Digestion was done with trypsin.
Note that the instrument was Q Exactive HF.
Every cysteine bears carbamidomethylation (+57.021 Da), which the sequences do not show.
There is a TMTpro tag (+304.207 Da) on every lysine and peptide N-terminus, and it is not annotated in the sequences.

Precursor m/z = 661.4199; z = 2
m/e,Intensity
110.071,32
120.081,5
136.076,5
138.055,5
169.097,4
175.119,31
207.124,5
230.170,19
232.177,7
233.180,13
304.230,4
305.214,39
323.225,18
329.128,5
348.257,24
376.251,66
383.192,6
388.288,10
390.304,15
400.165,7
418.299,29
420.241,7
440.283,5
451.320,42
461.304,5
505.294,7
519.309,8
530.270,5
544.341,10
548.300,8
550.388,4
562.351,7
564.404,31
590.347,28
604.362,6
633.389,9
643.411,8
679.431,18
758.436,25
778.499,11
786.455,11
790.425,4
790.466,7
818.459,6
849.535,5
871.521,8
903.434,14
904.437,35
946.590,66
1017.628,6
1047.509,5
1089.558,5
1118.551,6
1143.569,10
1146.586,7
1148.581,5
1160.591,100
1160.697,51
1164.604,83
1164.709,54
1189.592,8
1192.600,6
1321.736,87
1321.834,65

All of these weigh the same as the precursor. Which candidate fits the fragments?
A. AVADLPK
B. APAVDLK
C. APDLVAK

It is B, APAVDLK. Matched b and y ions per candidate: 4 for A, 11 for B and 5 for C.

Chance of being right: 99%
Interpreted peaks: 946.59 y6, 376.25 b1, 1321.83 parent, 451.32 y1, 305.21 tag ion, 564.40 y2, 758.44 b5, 348.26 a1, 679.43 y3, 778.50 y4, 544.34 b3, 643.41 b4, 871.52 b6, 383.19 int PAVD, 849.54 y5